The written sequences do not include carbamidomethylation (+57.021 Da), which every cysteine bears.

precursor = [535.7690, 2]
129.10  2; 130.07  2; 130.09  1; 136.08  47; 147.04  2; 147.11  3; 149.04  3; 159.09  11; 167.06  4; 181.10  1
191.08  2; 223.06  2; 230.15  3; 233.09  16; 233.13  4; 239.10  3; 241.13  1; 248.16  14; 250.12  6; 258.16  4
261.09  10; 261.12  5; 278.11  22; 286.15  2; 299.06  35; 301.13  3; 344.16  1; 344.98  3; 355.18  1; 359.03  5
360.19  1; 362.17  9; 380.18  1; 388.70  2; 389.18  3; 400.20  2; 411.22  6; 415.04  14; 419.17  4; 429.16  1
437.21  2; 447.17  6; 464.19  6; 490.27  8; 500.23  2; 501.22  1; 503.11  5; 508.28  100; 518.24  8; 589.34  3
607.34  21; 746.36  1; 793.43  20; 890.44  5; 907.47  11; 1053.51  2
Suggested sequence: YNWVPYTK
Posterior probability: 0.99
Mods: none
Theoretical neutral mass: 1069.5233 Da
Precursor mass error: +0.2 ppm
Matched intensity: 73%
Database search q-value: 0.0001
Measured neutral mass: 1069.523 Da
Ions assigned:
* 147.11 = y1
* 248.16 = y2
* 411.22 = y3
* 508.28 = y4
* 607.34 = y5
* 793.43 = y6
* 907.47 = y7
* 278.11 = b2
* 464.19 = b3
* 129.10 = y1-H2O
* 130.09 = y1-NH3
* 230.15 = y2-H2O
* 490.27 = y4-H2O
* 589.34 = y5-H2O
* 388.70 = y6-NH3++
* 890.44 = y7-NH3
* 261.09 = b2-NH3
* 447.17 = b3-NH3
* 250.12 = a2
* 233.13 = PY-CO internal
* 258.16 = WV-CO internal
* 261.12 = PY internal
* 286.15 = WV internal
* 301.13 = NW internal
* 344.16 = PYT-H2O internal
* 360.19 = VPY internal
* 362.17 = PYT internal
* 400.20 = NWV internal
* 136.08 = Imm-Y
* 159.09 = Imm-W

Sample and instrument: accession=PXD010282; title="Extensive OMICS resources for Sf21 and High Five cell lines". Species in the dataset: Spodoptera frugiperda and Trichoplusia ni. The sample: strain: High Five; material: cells; extract: tryptic peptides, high pH reversed-phase prefractionated; method: MaxQuant Andromeda peak list, HCD FTMS. The proteins were cleaved with trypsin. Fragment m/z values are singly charged equivalents where a charge could be assigned, and as recorded otherwise.